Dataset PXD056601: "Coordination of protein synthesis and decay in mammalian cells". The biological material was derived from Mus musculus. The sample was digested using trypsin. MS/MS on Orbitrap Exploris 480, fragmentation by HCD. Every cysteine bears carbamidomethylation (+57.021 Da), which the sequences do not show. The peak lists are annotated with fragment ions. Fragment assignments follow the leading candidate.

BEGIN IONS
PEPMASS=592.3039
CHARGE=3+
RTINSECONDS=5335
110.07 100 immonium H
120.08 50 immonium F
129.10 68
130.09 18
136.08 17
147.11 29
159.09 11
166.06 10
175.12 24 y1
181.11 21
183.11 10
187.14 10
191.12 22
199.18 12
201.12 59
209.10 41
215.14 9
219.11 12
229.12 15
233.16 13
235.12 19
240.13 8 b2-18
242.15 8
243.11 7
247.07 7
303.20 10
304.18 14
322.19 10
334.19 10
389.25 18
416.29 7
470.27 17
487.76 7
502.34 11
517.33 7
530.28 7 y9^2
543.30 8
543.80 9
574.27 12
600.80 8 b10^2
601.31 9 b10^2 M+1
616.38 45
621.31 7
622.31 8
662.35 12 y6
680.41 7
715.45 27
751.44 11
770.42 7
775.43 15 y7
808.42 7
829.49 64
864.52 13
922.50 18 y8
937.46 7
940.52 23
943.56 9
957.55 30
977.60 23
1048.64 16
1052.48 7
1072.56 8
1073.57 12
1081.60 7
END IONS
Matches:
* EKTDEIHFLSDTLAR	high, 90%
Modifications: none | Molecular formula: C77H123N21O27 | Precursor mass error: +0.1 ppm | Intensity explained: 22% | Bonds covered: 6 of 14 | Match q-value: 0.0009 | Protein's organism: Mus musculus